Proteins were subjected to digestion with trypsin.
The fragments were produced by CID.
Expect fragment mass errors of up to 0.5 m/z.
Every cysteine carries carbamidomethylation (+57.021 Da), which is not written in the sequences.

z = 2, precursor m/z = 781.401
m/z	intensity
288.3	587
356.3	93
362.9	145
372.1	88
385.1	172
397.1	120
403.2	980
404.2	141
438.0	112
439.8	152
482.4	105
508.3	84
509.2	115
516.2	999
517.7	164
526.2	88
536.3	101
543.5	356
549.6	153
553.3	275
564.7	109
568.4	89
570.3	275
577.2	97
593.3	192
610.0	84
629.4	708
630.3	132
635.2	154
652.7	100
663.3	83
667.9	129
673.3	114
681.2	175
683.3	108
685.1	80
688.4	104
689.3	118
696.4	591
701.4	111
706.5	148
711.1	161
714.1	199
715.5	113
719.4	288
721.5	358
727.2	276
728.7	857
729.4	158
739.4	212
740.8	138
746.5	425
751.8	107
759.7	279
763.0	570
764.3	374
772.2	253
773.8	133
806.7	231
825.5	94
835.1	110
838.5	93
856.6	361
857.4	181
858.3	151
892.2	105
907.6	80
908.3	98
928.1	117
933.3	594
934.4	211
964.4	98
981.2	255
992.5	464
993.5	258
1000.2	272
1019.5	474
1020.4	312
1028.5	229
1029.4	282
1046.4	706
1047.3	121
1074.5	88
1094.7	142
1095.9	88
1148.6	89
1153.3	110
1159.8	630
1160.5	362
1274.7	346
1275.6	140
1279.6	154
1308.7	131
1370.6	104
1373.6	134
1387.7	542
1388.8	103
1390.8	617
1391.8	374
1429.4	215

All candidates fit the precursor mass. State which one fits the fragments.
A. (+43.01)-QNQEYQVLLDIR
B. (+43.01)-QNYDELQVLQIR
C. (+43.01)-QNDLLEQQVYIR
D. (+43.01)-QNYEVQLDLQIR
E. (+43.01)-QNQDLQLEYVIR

The answer is A. Matches among the b and y ions: 16 for A, 7 for B, 6 for C, 4 for D and 7 for E.

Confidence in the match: 90%
Fragment annotation:
| m/z | ion |
|---|---|
| 288.3 | y2 |
| 403.2 | y3 |
| 516.2 | y4 |
| 629.4 | y5 |
| 728.7 | y6 |
| 856.6 | y7 |
| 1019.5 | y8 |
| 1148.6 | y9 |
| 1390.8 | y11 |
| 933.3 | b7 |
| 1046.4 | b8 |
| 1159.8 | b9 |
| 1274.7 | b10 |
| 1387.7 | b11 |
| 397.1 | b3-NH3 |
| 526.2 | b4-NH3 |
| 688.4 | b5-H2O |
| 689.3 | b5-NH3 |
| 1028.5 | b8-H2O |
| 1029.4 | b8-NH3 |
| 1370.6 | b11-NH3 |
| 404.2 | y3 M+1 |
| 630.3 | y5 M+1 |
| 857.4 | y7 M+1 |
| 934.4 | b7 M+1 |
| 1020.4 | y8 M+1 |
| 1047.3 | b8 M+1 |
| 1275.6 | b10 M+1 |
| 1388.8 | b11 M+1 |
| 1391.8 | y11 M+1 |